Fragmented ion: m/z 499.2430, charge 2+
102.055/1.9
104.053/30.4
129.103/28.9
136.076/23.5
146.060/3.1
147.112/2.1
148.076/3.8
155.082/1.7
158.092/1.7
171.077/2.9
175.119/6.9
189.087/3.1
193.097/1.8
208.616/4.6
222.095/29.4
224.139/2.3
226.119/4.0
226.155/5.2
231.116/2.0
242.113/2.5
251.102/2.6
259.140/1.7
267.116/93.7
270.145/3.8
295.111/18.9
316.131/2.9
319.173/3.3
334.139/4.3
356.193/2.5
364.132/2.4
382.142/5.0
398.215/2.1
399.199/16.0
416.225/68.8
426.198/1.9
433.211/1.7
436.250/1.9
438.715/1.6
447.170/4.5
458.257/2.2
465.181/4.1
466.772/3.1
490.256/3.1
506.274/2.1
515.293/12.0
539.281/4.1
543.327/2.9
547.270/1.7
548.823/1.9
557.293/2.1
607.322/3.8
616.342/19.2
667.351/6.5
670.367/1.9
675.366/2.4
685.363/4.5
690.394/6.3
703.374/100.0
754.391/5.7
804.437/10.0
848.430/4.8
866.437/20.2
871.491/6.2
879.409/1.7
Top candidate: MYSTVPGSR, confident
PTMs: none
Molecular formula: C42H68N12O14S
Backbone bonds with an ion: 7 of 8
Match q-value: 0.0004
Protein match: Ysc84 actin-binding domain-containing protein (C7S16_1003, A0AAW9D559)
Precursor neutral mass: 996.471 Da
Order taken from the database: G7-S8
Fragment matches: imm(M) = 104.053, imm(Y) = 136.076, internal PG = 155.082, y1-17 = 158.092, internal ST-18 = 171.077, y1 = 175.119, internal ST = 189.087, y4^2+ = 208.616, internal PGS = 242.113, internal YS = 251.102, a2 = 267.116, b2 = 295.111, y3 = 319.173, b3-18 = 364.132, b3 = 382.142, y4-18 = 398.215, y4-17 = 399.199, y4 = 416.225, b4-18 = 465.181, y5 = 515.293, y6 = 616.342, y7-18 = 685.363, y7 = 703.374, y8-18 = 848.430, y8 = 866.437

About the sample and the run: Species in the dataset: Homo sapiens and Burkholderia thailandensis. Recorded for this sample: extract: total lysate (input); fraction: gel band 10. The enzyme used for digestion was trypsin. Which instrument? Q Exactive.